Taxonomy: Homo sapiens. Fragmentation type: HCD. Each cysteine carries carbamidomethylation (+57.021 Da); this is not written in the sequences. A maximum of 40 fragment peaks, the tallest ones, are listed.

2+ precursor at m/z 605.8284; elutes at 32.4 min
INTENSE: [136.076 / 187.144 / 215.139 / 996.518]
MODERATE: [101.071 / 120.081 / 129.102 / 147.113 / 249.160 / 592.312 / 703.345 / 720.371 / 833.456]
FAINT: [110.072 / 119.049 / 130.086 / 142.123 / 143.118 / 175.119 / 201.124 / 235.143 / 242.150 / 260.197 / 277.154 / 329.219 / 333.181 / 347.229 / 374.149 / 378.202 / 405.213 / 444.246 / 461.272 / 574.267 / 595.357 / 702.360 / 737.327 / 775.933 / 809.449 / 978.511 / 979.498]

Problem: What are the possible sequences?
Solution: TLYLQMNSLK (99%)

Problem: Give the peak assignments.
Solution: 101.071 -> immonium Q | 129.102 -> y1-H2O+ | 130.086 -> y1-NH3+ | 136.076 -> immonium Y | 147.113 -> y1+ | 187.144 -> a2+ | 201.124 -> int(SL) | 215.139 -> b2+ | 242.150 -> int(LQ) | 249.160 -> int(LY-CO) | 260.197 -> y2+ | 277.154 -> int(LY) | 329.219 -> y3-H2O+ | 347.229 -> y3+ | 374.149 -> int(QMN) | 378.202 -> b3+ | 405.213 -> int(YLQ) | 444.246 -> y4-NH3+ | 461.272 -> y4+ | 592.312 -> y5+ | 702.360 -> y6-H2O+ | 703.345 -> y6-NH3+ | 720.371 -> y6+ | 833.456 -> y7+ | 978.511 -> y8-H2O+ | 979.498 -> y8-NH3+ | 996.518 -> y8+

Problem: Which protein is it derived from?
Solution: Immunoglobulin heavy variable 3-15 (IGHV3-15, A0A0B4J1V0), residues 99 to 108.

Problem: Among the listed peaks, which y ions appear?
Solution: y1, y2, y3, y4, y5, y6, y7 and y8.

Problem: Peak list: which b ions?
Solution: b2 and b3.